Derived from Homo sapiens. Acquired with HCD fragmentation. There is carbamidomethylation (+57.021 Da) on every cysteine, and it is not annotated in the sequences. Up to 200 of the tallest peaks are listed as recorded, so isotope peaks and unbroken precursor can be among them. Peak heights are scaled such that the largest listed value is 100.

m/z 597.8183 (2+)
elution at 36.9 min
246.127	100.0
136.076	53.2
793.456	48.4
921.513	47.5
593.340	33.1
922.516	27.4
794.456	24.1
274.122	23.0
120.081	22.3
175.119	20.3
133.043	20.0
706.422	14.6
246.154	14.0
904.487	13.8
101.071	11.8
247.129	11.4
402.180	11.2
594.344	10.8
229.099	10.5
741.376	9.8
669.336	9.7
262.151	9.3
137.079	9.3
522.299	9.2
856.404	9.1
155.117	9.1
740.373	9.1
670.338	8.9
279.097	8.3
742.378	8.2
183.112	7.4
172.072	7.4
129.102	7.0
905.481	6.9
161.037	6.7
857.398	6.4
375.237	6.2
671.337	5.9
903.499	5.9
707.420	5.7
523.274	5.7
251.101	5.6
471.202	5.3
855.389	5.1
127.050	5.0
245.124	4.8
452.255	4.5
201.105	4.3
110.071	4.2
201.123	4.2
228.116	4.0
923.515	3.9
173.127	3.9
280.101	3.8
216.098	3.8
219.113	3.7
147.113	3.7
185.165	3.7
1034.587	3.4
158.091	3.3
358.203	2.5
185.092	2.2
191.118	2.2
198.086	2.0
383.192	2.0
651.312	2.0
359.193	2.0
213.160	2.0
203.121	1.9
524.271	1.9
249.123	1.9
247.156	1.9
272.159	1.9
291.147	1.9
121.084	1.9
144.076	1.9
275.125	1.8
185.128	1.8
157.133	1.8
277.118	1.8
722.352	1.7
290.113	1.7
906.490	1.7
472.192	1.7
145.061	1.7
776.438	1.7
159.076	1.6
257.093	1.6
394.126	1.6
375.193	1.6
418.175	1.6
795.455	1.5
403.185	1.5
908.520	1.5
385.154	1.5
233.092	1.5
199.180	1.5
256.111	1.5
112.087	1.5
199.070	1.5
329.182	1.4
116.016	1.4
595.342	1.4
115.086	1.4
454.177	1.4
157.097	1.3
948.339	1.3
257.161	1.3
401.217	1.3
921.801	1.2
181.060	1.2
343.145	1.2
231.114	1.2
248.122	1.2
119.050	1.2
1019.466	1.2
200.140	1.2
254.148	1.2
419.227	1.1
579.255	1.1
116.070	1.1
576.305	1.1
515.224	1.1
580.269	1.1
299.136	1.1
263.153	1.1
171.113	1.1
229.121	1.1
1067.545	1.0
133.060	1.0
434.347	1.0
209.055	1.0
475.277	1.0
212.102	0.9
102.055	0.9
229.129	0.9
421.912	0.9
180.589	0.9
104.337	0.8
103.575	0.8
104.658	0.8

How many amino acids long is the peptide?
10 residues in total.

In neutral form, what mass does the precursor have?
1193.622 Da. Working: subtract the proton mass 1.00728 from the m/z, then multiply by 2.

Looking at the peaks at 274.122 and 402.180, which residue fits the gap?
Difference 128.058, in line with glutamine (Q) (residue mass 128.059).

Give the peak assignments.
246.127 a2; 793.456 y7; 921.513 y8; 593.340 y5; 922.516 y8 isotope; 794.456 y7 isotope; 274.122 b2; 120.081 imm F; 175.119 y1; 133.043 a1; 706.422 y6; 904.487 y8-NH3; 101.071 imm Q; 247.129 a2 isotope; 402.180 b3; 594.344 y5 isotope; 262.151 y2; 522.299 y4; 183.112 int. SI-H2O; 375.237 y3; 903.499 y8-H2O; 707.420 y6 isotope; 471.202 b4-H2O; 245.124 y2-NH3; 452.255 y8-H2O++; 201.123 int. SI; 923.515 y8 2nd isotope; 173.127 int. SI-CO; 216.098 int. QS; 219.113 int. AF; 158.091 y1-NH3; 191.118 int. AF-CO; 198.086 int. QS-H2O; 272.159 int. SIA; 121.084 imm F isotope; 275.125 b2 isotope; 185.128 int. IA; 157.133 int. IA-CO; 795.455 y7 2nd isotope; 403.185 b3 isotope; 385.154 b3-NH3; 256.111 b2-H2O; 112.087 imm R-NH3; 329.182 int. LQS; 595.342 y5 2nd isotope; 254.148 int. SIA-H2O; 419.227 int. SIAF; 263.153 y2 isotope

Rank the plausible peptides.
* CLQSIAFISR (0.99)